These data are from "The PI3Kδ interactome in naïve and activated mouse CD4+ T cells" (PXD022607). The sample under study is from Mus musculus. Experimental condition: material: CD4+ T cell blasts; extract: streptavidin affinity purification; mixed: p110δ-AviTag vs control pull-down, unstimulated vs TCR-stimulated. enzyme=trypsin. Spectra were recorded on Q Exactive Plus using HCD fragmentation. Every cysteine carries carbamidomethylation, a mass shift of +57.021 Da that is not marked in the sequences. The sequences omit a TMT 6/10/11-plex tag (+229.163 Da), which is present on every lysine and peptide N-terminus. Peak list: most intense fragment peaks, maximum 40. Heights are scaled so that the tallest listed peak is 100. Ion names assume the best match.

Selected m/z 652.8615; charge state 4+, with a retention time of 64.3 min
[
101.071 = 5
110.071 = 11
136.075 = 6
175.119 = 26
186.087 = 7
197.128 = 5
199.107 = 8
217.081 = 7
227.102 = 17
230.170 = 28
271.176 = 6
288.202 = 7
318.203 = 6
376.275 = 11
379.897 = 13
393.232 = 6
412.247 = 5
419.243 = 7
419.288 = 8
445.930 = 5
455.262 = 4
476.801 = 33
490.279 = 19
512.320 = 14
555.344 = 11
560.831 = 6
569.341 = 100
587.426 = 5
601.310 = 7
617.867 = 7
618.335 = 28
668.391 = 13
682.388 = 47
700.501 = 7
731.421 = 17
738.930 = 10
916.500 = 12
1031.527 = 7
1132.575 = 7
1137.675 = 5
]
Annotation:
175.119  y1
288.202  y2
419.243  y3
490.279  y4
618.335  y5
731.421  y6
916.500  y8
1031.527  y9
1132.575  y10
587.426  b1
419.288  b3^2+
476.801  b4^2+
318.203  b4^3+
512.320  b5^2+
1137.675  b6
569.341  b6^2+
379.897  b6^3+
617.867  b7^2+
412.247  b7^3+
682.388  b8^2+
455.262  b8^3+
738.930  b9^2+
271.176  y2-17
601.310  y5-17
560.831  b6-17^2+
186.087  internal AN
199.107  internal PE-28
217.081  internal TD
227.102  internal PE
101.071  immonium Q
110.071  immonium H
230.170  cleaved tag
Ranking: {"KIHN(+0.98)ANPELTDGQIQAMLR": "99%"}
Theoretical neutral mass: 2607.4209 Da
Precursor error: -1.5 ppm
Matched intensity: 88%
Bonds covered: 16 of 18
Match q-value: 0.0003
Neutral mass: 2607.417 Da